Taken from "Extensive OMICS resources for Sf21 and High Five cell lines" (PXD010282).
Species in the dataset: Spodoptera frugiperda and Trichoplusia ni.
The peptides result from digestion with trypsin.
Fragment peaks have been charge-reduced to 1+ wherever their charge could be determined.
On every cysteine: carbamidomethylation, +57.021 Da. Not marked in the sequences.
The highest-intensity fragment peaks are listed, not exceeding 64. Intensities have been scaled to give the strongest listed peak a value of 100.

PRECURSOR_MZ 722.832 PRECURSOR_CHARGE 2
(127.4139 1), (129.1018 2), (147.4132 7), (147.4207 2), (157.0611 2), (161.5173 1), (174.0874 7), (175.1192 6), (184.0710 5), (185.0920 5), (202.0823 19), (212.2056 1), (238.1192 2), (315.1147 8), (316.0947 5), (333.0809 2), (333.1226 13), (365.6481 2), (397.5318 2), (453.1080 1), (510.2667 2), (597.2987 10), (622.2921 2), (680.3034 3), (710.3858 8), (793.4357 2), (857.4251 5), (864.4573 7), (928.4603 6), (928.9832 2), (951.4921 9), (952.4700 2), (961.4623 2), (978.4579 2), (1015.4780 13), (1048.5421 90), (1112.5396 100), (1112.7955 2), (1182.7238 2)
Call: NSMPSAM(ox)LSTYAR, confident, 99%
Calculated monoisotopic mass: 1443.6486 Da; Matched intensity: 89%; Cleavages seen: 9 of 12; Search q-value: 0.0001; Precursor neutral mass: 1443.649 Da; Order not shown by the fragments: N1-S2, T10-A12
What each peak is: y1 175.1192 | y4 510.2667 | y5 597.2987 | y6 710.3858 | y7 857.4251 | y8 928.4603 | y9 1015.4780 | y10 1112.5396 | y11^2 622.2921 | b2 202.0823 | b3 333.1226 | y8-64 864.4573 | y9-64 951.4921 | y10-64 1048.5421 | b2-18 184.0710 | b3-18 315.1147 | b3-17 316.0947 | a2 174.0874 | internal PS 185.0920